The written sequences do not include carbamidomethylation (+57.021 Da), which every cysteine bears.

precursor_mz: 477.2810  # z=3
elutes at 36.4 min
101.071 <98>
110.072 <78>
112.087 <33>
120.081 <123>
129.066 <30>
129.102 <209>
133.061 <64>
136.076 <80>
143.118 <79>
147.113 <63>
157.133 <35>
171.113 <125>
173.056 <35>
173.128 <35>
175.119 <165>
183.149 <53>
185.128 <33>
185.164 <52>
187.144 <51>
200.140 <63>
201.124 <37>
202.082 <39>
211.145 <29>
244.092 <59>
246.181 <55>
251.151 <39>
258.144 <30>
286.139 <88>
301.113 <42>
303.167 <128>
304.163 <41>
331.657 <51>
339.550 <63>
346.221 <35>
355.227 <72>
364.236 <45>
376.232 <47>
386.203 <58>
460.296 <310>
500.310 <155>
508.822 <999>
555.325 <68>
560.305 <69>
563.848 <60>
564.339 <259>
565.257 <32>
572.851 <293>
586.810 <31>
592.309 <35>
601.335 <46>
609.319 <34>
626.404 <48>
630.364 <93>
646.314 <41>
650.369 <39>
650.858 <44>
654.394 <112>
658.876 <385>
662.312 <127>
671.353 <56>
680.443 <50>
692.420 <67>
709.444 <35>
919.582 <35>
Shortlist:
1) LGDQPPLPARLPR [almost certain, 99%]
Modifications: none | Molecular formula: C64H108N20O17 | Matched intensity: 60% | Cleavages seen: 7 of 12 | From protein: Uncharacterized protein (FRAAL2692, Q0RMB3) | Organism: Frankia alni | Observed mass: 1428.821 Da
Ion assignments: {"101.071": "Q immonium", "112.087": "R-NH3 immonium", "143.118": "a2", "171.113": "b2", "173.056": "internal GD", "175.119": "y1", "183.149": "internal PL-CO", "211.145": "internal PL", "244.092": "internal DQ", "258.144": "a3", "286.139": "b3", "301.113": "internal GDQ", "355.227": "y6++", "460.296": "y8++", "500.310": "y9-NH3++", "508.822": "y9++", "564.339": "y10-NH3++", "572.851": "y10++", "630.364": "y11++", "650.369": "y12-NH3++", "658.876": "y12++", "692.420": "y6-NH3", "709.444": "y6", "919.582": "y8"}
Looks chimeric with: RLDGIVIPSESSR [z=3] - b5 555.325, y5 565.257, b6 654.394, y6 662.312

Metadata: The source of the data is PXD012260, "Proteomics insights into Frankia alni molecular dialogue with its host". The sample material stems from Frankia alni ACN14a. Conditions of this sample: strain: ACN14a. The digesting enzyme was trypsin. Data acquired on Q Exactive.